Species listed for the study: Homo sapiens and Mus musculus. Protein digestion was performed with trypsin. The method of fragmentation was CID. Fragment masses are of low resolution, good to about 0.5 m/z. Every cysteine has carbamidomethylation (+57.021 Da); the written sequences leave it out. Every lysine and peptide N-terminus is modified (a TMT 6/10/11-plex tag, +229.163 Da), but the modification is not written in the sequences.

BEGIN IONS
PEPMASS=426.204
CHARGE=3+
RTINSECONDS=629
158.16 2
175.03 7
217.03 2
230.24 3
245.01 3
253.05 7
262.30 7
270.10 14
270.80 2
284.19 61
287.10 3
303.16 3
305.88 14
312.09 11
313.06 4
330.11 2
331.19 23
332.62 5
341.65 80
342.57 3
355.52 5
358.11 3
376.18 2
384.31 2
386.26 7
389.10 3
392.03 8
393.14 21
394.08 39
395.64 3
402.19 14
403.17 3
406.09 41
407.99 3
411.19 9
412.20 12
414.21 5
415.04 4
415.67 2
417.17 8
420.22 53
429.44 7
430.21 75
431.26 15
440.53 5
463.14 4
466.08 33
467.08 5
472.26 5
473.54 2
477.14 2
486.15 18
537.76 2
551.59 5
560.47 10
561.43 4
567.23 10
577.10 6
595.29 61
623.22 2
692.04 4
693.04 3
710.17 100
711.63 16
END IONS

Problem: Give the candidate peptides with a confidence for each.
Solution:
- TVHDECMR	99%

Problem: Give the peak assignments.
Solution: 175.03 is y1, 284.19 is b3++, 303.16 is a1, 331.19 is b1, 341.65 is b4++, 355.52 is y5++, 402.19 is a2, 406.09 is b5++, 412.20 is b2-H2O, 420.22 is precursor-H2O+++, 430.21 is b2, 431.26 is b2 M+1, 466.08 is y3, 467.08 is y3 M+1, 486.15 is b6++, 567.23 is b3, 595.29 is y4, 710.17 is y5

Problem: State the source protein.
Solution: Diacylglycerol kinase epsilon (Dgke, Q9R1C6, Mus musculus), residues 159 to 166 (other genes whose proteins hold it: 1).

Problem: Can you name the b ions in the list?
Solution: b1, b2, b3, b4, b5 and b6.

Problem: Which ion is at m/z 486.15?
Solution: The peak at m/z 486.15 is the ion b6++, which here means the first 6 residues (TVHDEC), charge 2+.

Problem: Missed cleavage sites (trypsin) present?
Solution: Zero missed sites.